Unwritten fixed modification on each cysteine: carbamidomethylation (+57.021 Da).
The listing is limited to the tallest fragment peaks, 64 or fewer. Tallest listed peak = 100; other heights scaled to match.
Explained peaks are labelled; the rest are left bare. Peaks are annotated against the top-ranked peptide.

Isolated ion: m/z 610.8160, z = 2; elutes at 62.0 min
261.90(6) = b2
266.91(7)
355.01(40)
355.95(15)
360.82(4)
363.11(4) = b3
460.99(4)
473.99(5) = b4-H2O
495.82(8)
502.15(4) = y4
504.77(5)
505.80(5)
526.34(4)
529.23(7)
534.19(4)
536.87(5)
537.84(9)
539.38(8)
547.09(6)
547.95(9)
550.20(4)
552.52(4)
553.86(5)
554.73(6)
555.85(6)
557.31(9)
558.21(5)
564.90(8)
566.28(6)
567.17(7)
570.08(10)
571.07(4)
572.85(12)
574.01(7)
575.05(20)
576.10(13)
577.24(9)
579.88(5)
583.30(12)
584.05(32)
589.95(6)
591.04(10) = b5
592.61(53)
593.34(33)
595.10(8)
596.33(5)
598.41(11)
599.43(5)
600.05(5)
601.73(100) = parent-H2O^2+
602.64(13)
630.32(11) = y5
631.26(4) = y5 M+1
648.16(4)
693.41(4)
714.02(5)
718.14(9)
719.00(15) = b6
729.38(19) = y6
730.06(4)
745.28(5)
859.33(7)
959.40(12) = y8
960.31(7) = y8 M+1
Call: FNTEVQDIVR, high
Modified residues: none
Calculated mass: 1219.6197 Da
Mass error: -1.8 ppm
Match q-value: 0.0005
Precursor neutral mass: 1219.617 Da
Stretches of unproven order: F1-N2, D7-R10

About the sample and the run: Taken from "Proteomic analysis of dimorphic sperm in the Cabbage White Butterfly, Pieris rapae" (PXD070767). Sample species: Pieris rapae rapae. Digestion: trypsin. The measurements used Orbitrap Fusion Lumos as the mass spectrometer and CID for fragmentation. Expect fragment mass errors of up to 0.5 m/z.